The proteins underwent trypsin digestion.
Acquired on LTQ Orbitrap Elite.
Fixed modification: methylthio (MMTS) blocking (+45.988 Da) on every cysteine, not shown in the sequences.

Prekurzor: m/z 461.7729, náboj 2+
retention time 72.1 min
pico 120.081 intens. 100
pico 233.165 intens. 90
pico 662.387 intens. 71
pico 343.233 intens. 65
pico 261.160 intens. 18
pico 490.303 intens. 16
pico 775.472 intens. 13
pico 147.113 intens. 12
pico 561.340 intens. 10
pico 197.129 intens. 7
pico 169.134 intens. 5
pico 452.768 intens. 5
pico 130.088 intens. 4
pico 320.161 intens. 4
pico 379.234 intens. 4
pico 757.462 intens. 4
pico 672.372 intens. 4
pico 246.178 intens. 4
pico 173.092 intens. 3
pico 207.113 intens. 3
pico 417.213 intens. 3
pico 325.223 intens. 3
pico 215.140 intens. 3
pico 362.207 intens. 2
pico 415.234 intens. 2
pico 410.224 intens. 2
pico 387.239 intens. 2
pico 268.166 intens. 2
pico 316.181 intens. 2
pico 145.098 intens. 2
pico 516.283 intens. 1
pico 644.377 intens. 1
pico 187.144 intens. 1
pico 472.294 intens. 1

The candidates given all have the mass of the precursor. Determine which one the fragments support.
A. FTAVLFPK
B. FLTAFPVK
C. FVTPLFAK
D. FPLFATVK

Answer: B
The counts of b and y ions that match are 3 for A, 9 for B, 2 for C and 3 for D.

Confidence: 99%
Annotation: 147.113 y1, 246.178 y2, 343.233 y3, 490.303 y4, 561.340 y5, 662.387 y6, 775.472 y7, 261.160 b2, 362.207 b3, 130.088 y1-NH3, 325.223 y3-H2O, 472.294 y4-H2O, 644.377 y6-H2O, 757.462 y7-H2O, 379.234 y7-H2O++, 415.234 b4-H2O, 233.165 a2, 452.768 precursor-H2O++, 145.098 internal TA-CO, 169.134 internal PV-CO, 173.092 internal TA, 187.144 internal LT-CO, 197.129 internal PV, 215.140 internal LT, 320.161 internal TAF, 417.213 internal TAFP, 120.081 imm. F